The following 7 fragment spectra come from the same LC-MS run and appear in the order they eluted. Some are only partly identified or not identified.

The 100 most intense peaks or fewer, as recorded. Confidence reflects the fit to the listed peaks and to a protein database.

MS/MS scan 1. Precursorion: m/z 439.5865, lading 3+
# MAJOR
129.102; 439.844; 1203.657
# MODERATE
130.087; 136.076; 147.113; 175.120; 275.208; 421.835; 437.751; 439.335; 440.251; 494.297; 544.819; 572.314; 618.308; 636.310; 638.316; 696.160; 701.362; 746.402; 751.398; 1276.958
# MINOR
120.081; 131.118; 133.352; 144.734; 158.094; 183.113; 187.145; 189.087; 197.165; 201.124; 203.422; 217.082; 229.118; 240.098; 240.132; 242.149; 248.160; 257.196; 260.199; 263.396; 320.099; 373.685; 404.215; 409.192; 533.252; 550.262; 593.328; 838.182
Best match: IDTLKKN[Deamidated]ENIK
Match confidence: uncertain, 50%
Could also be: IDTLKKNEN[Deamidated]IK (uncertain, 50%)
Localization is not certain.
Source protein: Merozoite surface protein 1 (MSP1, Q8I0U8); Residues: 321-331
Ions assigned (first sequence):
129.102  y1-H2O+
130.087  y1-NH3+
147.113  y1+
189.087  int(DT-CO)
201.124  a2+
217.082  int(DT)
229.118  b2+
257.196  int(KK)
260.199  y2+
437.751  y7++
494.297  y8++
544.819  y9++
593.328  y10-H2O++
618.308  y5+
746.402  y6+
1203.657  y10+

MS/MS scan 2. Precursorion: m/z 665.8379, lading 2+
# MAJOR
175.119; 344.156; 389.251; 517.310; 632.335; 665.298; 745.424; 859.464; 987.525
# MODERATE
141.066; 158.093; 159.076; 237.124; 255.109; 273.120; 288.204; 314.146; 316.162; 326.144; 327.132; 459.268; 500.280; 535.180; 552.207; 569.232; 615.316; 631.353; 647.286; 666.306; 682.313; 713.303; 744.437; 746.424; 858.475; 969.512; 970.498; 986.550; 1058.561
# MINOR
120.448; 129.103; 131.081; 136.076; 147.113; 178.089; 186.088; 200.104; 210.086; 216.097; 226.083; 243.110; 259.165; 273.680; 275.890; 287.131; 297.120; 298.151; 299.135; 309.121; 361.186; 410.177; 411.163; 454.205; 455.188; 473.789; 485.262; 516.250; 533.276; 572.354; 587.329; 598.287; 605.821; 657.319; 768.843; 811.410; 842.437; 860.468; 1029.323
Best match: GTNAQNLN[Deamidated]QTIR
Match confidence: secure, 98%
PTMs: deamidation on N8; Calculated monoisotopic mass: 1329.6637 Da; Precursor mass error: -1.8 ppm; Source protein: Merozoite surface protein P92 (PF92, Q8ID66); Residues: 233-244
Ions assigned:
131.081  a2+
141.066  b2-H2O+
158.093  y1-NH3+
159.076  b2+
175.119  y1+
186.088  int(NA)
200.104  int(AQ)
216.097  int(TN)
243.110  int(QN)
255.109  b3-H2O+
273.120  b3+
288.204  y2+
314.146  int(NAQ)
316.162  a4+
326.144  b4-H2O+
327.132  b4-NH3+
344.156  b4+
389.251  y3+
454.205  b5-H2O+
455.188  b5-NH3+
485.262  y8-H2O++
500.280  y4-NH3+
517.310  y4+
569.232  b6-NH3+
615.316  y5-NH3+
632.335  y5+
682.313  b7-NH3+
745.424  y6+
746.424  y6+ iso1
842.437  y7-NH3+
859.464  y7+
860.468  y7+ iso1
969.512  y8-H2O+
970.498  y8-NH3+
987.525  y8+
1058.561  y9+

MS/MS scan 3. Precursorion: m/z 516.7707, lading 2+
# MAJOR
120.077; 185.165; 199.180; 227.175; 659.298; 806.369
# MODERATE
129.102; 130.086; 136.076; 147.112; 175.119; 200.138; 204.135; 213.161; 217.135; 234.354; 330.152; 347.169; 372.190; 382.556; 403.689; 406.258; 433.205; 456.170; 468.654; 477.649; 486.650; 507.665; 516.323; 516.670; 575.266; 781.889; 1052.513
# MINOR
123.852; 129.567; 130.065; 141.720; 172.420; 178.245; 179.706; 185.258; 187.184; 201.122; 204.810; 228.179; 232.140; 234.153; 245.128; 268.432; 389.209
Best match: IIFPENN[Deamidated]GK
Match confidence: probable, 85%
Could also be: IIFPEN[Deamidated]NGK (outside chance, 10%)
Localization is not certain.
PTMs: deamidation on N7; Calculated monoisotopic mass: 1031.5288 Da; Precursor mass error: -1.9 ppm; Source protein: Putative iron transporter (PF3D7_0104100, Q8I299); Residues: 587-595
Ions assigned (first sequence):
129.102  y1-H2O+
130.086  y1-NH3+
147.112  y1+
199.180  a2+
204.135  y2+
217.135  int(FP-CO)
227.175  b2+
228.179  b2+ iso1
245.128  int(FP)
330.152  y6++
403.689  y7++
433.205  y4+
456.170  int(PENN[Deamidated])
659.298  y6+
806.369  y7+

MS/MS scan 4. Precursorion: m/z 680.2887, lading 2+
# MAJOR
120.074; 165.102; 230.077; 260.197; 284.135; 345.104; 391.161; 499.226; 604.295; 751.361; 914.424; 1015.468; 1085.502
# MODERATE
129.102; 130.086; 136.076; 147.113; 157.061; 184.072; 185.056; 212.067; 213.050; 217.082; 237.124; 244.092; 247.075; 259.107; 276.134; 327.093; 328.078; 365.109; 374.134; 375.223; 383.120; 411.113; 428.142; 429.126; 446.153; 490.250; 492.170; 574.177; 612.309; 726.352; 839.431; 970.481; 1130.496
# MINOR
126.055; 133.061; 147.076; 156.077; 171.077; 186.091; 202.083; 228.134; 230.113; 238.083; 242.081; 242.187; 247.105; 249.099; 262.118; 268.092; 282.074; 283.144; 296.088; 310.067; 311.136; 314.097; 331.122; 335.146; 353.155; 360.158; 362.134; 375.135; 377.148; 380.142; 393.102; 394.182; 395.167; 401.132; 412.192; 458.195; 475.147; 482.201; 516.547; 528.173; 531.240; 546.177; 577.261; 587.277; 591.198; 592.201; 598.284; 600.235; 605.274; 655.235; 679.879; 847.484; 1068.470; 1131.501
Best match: N[Deamidated]NDTYFNDDIK
Match confidence: uncertain, 60%
Could also be: NN[Deamidated]DTYFNDDIK (uncertain, 40%)
Localization is not certain.
Source protein: Merozoite surface protein 1 (MSP1, Q8I0U8); Residues: 1009-1019
Ions assigned (first sequence):
129.102  y1-H2O+
130.086  y1-NH3+
136.076  Imm-Y
147.113  y1+
202.083  a2+
212.067  b2-H2O+
213.050  b2-NH3+
217.082  int(DT)
230.077  b2+
242.187  y2-H2O+
260.197  y2+
262.118  int(FN)
283.144  int(YF-CO)
311.136  int(YF)
327.093  b3-H2O+
328.078  b3-NH3+
331.122  int(NDT)
345.104  b3+
362.134  int(DTY-H2O)
375.223  y3+
377.148  int(FND)
380.142  int(DTY)
428.142  b4-H2O+
429.126  b4-NH3+
446.153  b4+
490.250  y4+
492.170  int(FNDD)
591.198  b5-H2O+
592.201  b5-H2O+ iso1
604.295  y5+
751.361  y6+
914.424  y7+
1015.468  y8+
1130.496  y9+
1131.501  y9+ iso1

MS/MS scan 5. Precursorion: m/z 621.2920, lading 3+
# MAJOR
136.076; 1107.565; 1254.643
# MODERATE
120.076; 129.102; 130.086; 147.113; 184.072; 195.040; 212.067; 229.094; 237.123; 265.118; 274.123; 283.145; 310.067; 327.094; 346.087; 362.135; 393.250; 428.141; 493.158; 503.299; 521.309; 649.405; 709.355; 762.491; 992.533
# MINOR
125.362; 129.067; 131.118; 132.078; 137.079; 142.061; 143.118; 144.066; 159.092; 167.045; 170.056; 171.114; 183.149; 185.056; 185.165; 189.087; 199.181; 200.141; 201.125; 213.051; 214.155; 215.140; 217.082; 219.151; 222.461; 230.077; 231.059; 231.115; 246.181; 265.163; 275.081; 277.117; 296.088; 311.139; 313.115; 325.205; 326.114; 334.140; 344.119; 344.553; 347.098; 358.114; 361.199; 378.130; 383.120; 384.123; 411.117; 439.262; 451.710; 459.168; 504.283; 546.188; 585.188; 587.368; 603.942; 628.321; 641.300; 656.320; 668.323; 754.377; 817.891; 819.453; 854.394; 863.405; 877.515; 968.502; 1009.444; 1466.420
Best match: NNDTYFN[Deamidated]DDIKQFVK
Match confidence: secure, 99%
PTMs: deamidation on N7; Calculated monoisotopic mass: 1860.8530 Da; Precursor mass error: +0.6 ppm; Source protein: Merozoite surface protein 1 (MSP1, Q8I0U8); Residues: 1009-1023
Ions assigned:
129.102  y1-H2O+
130.086  y1-NH3+
136.076  Imm-Y
137.079  Imm-Y iso1
147.113  y1+
189.087  int(DT-CO)
212.067  b2-NH3+
217.082  int(DT)
229.094  b2+
230.077  int(ND)
237.123  int(TY-CO)
246.181  y2+
265.118  int(TY)
283.145  int(YF-CO)
311.139  int(YF)
325.205  y5++
326.114  b3-H2O+
327.094  b3-NH3+
344.119  b3+
346.087  int(N[Deamidated]DD)
378.130  int(FN[Deamidated]D)
393.250  y3+
428.141  b4-NH3+
439.262  y7++
493.158  int(FN[Deamidated]DD)
503.299  y4-H2O+
504.283  y4-NH3+
521.309  y4+
649.405  y5+
709.355  y11++
762.491  y6+
877.515  y7+
992.533  y8+
1107.565  y9+
1254.643  y10+

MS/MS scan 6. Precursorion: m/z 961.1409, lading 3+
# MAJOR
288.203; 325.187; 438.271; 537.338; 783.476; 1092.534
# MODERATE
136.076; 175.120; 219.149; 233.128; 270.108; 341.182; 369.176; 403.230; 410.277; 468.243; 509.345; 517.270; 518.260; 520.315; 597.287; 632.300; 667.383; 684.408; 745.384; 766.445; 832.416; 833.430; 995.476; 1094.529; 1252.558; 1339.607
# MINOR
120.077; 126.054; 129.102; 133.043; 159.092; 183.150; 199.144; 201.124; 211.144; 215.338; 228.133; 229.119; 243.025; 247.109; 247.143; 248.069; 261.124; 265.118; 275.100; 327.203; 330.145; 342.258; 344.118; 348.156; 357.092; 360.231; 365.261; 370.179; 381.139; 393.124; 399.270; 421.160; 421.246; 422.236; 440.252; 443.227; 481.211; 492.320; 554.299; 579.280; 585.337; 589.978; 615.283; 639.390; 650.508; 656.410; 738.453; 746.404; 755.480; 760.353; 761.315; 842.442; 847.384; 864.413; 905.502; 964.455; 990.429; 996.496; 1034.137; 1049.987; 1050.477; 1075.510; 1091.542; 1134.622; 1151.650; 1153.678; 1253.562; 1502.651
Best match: FVPLNLVPGDVVEYSC[Carbamidomethyl]PYSLNN[Deamidated]DIR
Match confidence: uncertain, 55%
Could also be: FVPLNLVPGDVVEYSC[Carbamidomethyl]PYSLN[Deamidated]NDIR (uncertain, 40%)
Localization is not certain.
Source protein: Merozoite surface protein P38 (PFS38, Q8I423); Residues: 37-61
Ions assigned (first sequence):
133.043  Imm-C(cam)
136.076  Imm-Y
175.120  y1+
183.150  int(PL-CO)
199.144  int(VV)
201.124  int(SL)
211.144  int(PL)
219.149  a2+
228.133  int(LN)
229.119  int(VE)
233.128  int(PY-CO)
247.143  b2+
248.069  int(SC[Carbamidomethyl])
261.124  int(PY)
270.108  int(PGD)
288.203  y2+
325.187  int(PLN)
327.203  int(NLV)
330.145  int(PYS-H2O)
348.156  int(PYS)
369.176  int(VPGD)
370.179  int(VPGD) iso1
403.230  y3+
438.271  int(PLNL)
468.243  int(PGDVV)
518.260  y4+
537.338  int(PLNLV)
554.299  b5-NH3+
597.287  int(PGDVVE)
615.283  y5-NH3+
632.300  y5+
656.410  a6+
667.383  b6-NH3+
684.408  b6+
745.384  y6+
755.480  a7+
766.445  b7-NH3+
783.476  b7+
832.416  y7+
995.476  y8+
1049.987  y18++
1075.510  y9-NH3+
1092.534  y9+
1134.622  b11-NH3+
1151.650  b11+
1252.558  y10+
1253.562  y10+ iso1
1339.607  y11+
1502.651  y12+

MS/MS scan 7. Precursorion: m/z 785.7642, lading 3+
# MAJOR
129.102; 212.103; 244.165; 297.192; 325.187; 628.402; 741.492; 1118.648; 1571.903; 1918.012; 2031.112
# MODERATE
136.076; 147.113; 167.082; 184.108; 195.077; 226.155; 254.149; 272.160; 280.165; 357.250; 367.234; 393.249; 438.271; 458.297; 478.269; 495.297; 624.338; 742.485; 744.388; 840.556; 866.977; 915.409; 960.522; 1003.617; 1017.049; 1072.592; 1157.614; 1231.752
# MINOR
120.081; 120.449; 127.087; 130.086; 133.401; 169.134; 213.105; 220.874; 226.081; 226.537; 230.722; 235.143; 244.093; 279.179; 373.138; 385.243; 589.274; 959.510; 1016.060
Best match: [Delta:H(2)C(2)]-QGLLGENEEKLDYVLGLTLPK
Match confidence: probable, 90%
PTMs: an acetaldehyde adduct on the N-terminus; Calculated monoisotopic mass: 2354.2733 Da; Precursor mass error: -1.1 ppm; Source protein: 40S ribosomal protein S9, putative (PF3D7_0520000, Q8I3R0); Residues: 83-103
Ions assigned:
127.087  a1+
129.102  y1-H2O+
130.086  y1-NH3+
136.076  Imm-Y
147.113  y1+
184.108  a2+
195.077  b2-NH3+
212.103  b2+
213.105  b2+ iso1
226.081  int(EN-H2O)
226.155  y2-H2O+
244.093  int(EN)
244.165  y2+
254.149  int(GLT-H2O)
272.160  int(GLT)
297.192  a3+
325.187  b3+
357.250  y3+
373.138  int(ENE)
385.243  int(LGLT)
438.271  b4+
458.297  y4+
478.269  b5-NH3+
495.297  b5+
624.338  b6+
628.402  y6+
741.492  y7+
840.556  y8+
959.510  y17++
1003.617  y9+
1016.060  y18++
1072.592  y19++
1118.648  y10+
1918.012  y17+
2031.112  y18+

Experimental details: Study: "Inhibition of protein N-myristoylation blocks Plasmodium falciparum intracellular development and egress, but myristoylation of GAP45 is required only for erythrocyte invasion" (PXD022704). The biological material was derived from Plasmodium falciparum 3D7. Experimental condition: strain: 3D7; material: schizont-stage parasites (saponin-lysed infected erythrocytes); treatment: vehicle (DMSO); time: 11 hours labelling, 34 to 45 hours post-invasion; medium: RPMI 1640 with Albumax II; extract: YnMyr-labelled proteins, neutravidin enriched. Peptides were produced with trypsin as the protease. Acquisition instrument: Q Exactive.